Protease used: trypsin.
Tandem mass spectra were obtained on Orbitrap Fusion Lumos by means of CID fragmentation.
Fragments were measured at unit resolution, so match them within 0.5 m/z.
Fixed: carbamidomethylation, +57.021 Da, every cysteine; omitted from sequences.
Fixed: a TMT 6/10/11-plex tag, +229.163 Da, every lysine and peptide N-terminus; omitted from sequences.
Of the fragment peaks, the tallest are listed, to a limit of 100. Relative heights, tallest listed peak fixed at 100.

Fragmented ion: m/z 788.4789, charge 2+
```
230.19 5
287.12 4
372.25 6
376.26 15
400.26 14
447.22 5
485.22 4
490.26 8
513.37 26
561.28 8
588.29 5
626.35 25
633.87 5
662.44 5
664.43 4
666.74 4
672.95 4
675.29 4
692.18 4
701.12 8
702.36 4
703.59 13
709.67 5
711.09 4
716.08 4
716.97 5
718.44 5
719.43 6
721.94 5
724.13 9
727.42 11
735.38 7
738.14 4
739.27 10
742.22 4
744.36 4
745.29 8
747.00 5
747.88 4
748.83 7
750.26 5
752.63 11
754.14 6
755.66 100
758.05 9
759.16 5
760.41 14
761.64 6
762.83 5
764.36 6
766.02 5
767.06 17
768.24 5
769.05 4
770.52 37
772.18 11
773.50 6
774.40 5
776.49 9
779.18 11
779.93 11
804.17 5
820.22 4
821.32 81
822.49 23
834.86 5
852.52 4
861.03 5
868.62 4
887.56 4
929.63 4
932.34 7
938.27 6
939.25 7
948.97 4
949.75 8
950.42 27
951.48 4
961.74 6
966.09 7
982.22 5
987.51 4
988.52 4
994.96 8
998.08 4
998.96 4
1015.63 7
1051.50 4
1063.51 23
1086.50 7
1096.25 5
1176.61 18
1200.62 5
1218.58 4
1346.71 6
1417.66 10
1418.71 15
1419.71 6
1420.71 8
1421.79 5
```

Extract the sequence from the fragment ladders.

The precursor ion at m/z 788.4789 carries charge 2+, so its neutral mass is 1574.943 Da.

Series: y; read from: C-terminus; start: water plus a proton (19.018):
y1 376.26: +357.24 = K(+229.16)
y2 490.26: +114.00 = N
y3 561.28: +71.02 = A
y4 724.13: +162.85 = Y
y5 821.32: +97.19 = P
y6 950.42: +129.10 = E
y7 1063.51: +113.09 = L/I
y8 1176.61: +113.10 = L/I
From the end of the y ladder to the whole peptide (MH+): 399.34 = possibly A + V, or G + L/I, after taking off the terminal +229.16 (order not shown)

b series, N-terminal end first, starting from the mass of a proton (1.007):
b1 287.12: +286.11 = G with the terminal +229.16
b2 400.26: +113.14 = L/I
b3 513.37: +113.11 = L/I
b4 626.35: +112.98 = L/I
b5 755.66: +129.31 = E
b6 852.52: +96.86 = P
b7 1015.63: +163.11 = Y
b8 1086.50: +70.87 = A
b9 1200.62: +114.12 = N
Step from the last b ion to MH+ less water: 357.32 = K(+229.16)

Peptide match GLLLEPYANK; calc. mass 1574.944 Da. Telling L from I takes more than these masses.

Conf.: 0.99
Annotated peaks:
- b(1), 287.12
- a(2), 372.25
- y(1), 376.26
- b(2), 400.26
- a(3), 485.22
- y(2), 490.26
- b(3), 513.37
- y(3), 561.28
- b(4), 626.35
- y(4), 724.13
- a(5), 727.42
- b(5), 755.66
- prec-H2O++, 779.18
- y(5), 821.32
- y(5) 13C, 822.49
- b(6), 852.52
- y(6)-H2O, 932.34
- y(6), 950.42
- y(6) 13C, 951.48
- b(7), 1015.63
- y(7), 1063.51
- b(8), 1086.50
- y(8), 1176.61
- b(9), 1200.62